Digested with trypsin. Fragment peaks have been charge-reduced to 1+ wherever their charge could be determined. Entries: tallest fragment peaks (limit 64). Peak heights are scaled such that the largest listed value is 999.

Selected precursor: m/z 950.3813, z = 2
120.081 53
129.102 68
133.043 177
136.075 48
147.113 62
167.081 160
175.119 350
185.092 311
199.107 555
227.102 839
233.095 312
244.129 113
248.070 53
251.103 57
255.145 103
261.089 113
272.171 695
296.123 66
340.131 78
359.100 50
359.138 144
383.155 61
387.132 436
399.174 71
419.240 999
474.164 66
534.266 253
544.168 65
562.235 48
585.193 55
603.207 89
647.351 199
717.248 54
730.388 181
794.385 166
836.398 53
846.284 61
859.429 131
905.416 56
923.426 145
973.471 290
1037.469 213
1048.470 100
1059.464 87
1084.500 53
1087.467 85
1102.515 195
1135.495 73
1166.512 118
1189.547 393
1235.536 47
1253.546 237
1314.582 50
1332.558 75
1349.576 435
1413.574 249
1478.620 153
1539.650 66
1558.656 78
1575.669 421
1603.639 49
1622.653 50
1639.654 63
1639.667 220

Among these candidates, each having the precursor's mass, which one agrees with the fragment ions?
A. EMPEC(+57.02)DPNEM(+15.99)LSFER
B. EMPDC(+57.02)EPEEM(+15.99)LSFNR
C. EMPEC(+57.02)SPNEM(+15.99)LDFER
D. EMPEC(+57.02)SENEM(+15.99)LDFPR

Final answer: D, EMPEC(+57.02)SENEM(+15.99)LDFPR. Matched b and y ions per candidate: 5 for A, 3 for B, 6 for C and 13 for D.

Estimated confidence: very strong
Ions assigned: 120.081: imm. F | 133.043: imm. C(cam) | 175.119: y1 | 199.107: int. PE-CO | 227.102: int. PE | 233.095: a2 | 248.070: int. C(+57.02)S | 255.145: y2-NH3 | 261.089: b2 | 272.171: y2 | 340.131: b3-H2O | 387.132: int. PEC(+57.02) | 419.240: y3 | 474.164: int. PEC(+57.02)S | 534.266: y4 | 603.207: int. PEC(+57.02)SE | 647.351: y5 | 717.248: int. PEC(+57.02)SEN | 730.388: y6-CH4SO | 794.385: y6 | 859.429: y7-CH4SO | 905.416: y7-H2O | 923.426: y7 | 973.471: y8-CH4SO | 1037.469: y8 | 1102.515: y9-CH4SO | 1166.512: y9 | 1189.547: y10-CH4SO | 1235.536: y10-H2O | 1253.546: y10 | 1349.576: y11-CH4SO | 1413.574: y11 | 1478.620: y12-CH4SO | 1575.669: y13-CH4SO | 1622.653: y13-NH3 | 1639.667: y13